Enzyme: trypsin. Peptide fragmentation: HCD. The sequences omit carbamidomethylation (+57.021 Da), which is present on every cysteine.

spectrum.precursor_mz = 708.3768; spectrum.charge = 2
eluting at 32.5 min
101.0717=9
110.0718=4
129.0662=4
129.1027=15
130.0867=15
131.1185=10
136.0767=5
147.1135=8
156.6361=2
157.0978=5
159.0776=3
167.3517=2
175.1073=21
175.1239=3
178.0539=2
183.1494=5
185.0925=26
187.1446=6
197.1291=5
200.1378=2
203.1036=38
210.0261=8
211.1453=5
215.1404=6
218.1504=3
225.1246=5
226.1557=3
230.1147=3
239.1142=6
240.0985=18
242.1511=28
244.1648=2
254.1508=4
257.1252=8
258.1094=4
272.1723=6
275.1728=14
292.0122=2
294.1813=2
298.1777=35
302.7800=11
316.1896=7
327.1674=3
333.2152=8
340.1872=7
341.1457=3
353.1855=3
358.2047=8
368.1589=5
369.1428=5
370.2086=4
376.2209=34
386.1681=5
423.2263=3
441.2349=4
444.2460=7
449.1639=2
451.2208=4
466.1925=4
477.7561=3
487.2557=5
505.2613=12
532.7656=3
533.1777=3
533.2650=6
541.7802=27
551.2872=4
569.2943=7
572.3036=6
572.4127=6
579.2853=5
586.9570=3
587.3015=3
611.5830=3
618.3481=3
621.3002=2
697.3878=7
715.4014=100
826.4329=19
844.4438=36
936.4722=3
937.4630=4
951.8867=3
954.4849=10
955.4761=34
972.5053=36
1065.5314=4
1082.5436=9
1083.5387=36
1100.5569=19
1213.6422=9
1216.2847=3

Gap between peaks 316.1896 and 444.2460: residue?
Difference 128.0564, in line with glutamine (Q) (residue mass 128.0586).

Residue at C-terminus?
Residue: lysine (K).

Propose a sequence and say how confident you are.
TTIQQEPLETGAK (confidence 0.99)

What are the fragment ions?
101.0717 imm(Q), 129.0662 internal-GA, 129.1027 y1-H2O, 130.0867 y1-NH3, 147.1135 y1, 159.0776 internal-TG, 175.1073 a2, 183.1494 internal-PL-CO, 185.0925 b2-H2O, 187.1446 internal-TI-CO, 197.1291 internal-TI-H2O, 203.1036 b2, 211.1453 internal-PL, 215.1404 internal-TI, 218.1504 y2, 230.1147 internal-TGA, 240.0985 internal-QE-H2O, 242.1511 internal-IQ, 257.1252 internal-QQ, 258.1094 internal-QE, 275.1728 y3, 298.1777 b3-H2O, 316.1896 b3, 340.1872 internal-EPL, 358.2047 y7++, 368.1589 internal-QQE-H2O, 370.2086 internal-IQQ, 376.2209 y4, 386.1681 internal-QQE, 441.2349 internal-PLET, 444.2460 b4, 487.2557 y5-H2O, 505.2613 y5, 541.7802 y10-H2O++, 569.2943 internal-PLETGA, 572.3036 b5, 618.3481 y6, 697.3878 y7-H2O, 715.4014 y7, 826.4329 y8-H2O, 844.4438 y8, 954.4849 y9-H2O, 955.4761 y9-NH3, 972.5053 y9, 1082.5436 y10-H2O, 1083.5387 y10-NH3, 1100.5569 y10, 1213.6422 y11

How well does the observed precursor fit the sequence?
The expected m/z is 708.3725, making the error +6.1 ppm.

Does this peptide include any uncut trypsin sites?
None present.

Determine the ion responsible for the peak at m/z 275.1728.
At m/z 275.1728 the ion is y3, which denotes the last 3 residues (GAK), charge 1+.